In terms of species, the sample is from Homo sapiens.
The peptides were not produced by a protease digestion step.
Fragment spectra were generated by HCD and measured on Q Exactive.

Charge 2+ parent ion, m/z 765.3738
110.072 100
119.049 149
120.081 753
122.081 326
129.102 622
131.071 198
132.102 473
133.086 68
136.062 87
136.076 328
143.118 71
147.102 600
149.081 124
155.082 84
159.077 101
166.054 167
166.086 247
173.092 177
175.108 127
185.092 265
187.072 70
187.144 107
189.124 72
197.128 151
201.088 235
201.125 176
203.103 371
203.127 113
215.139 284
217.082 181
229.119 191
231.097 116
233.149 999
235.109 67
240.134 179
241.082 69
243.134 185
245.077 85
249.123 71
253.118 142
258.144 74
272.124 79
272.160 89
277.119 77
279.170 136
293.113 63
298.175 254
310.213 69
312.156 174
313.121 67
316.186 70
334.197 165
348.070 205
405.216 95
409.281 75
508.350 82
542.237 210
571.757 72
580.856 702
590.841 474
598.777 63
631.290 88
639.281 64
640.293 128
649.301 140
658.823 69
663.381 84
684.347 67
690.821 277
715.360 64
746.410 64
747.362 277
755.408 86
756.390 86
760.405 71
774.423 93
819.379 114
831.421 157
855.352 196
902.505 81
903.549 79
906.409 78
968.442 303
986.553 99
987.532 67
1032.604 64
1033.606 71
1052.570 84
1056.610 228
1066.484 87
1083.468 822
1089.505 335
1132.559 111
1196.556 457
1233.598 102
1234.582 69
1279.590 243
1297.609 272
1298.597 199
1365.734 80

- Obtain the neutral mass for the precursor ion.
  Using (m/z − 1.00728) × 2, the mass is 1528.733 Da.

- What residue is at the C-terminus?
  L/I (leucine or isoleucine).

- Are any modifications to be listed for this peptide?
  Yes, namely oxidation on M5.

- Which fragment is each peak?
  132.102 → y1
233.149 → y2
334.197 → y3
258.144 → b2
405.216 → b3
639.281 → b5
855.352 → b7
968.442 → b8
1083.468 → b9
542.237 → b9 2+
1196.556 → b10
598.777 → b10 2+
1297.609 → b11
649.301 → b11 2+
215.139 → y2-H2O
316.186 → y3-H2O
240.134 → b2-H2O
1132.559 → b10-CH4SO
1233.598 → b11-CH4SO
1279.590 → b11-H2O
640.293 → b11-H2O 2+
690.821 → b12-H2O 2+
120.081 → immonium F

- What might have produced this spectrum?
  KEFSM[+15.9949]TDIDLTTL (prob. 99%)

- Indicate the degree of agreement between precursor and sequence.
  Theoretical m/z 765.3738; mass error 0.0 ppm.

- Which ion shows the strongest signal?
  Ion: y2. m/z: 233.149. Corresponds to the last 2 residues (TL), charge 1+.

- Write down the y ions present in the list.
  y1, y2 and y3.

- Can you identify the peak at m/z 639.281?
  Ion b5 is the peak at m/z 639.281: the first 5 residues (KEFSM), charge 1+.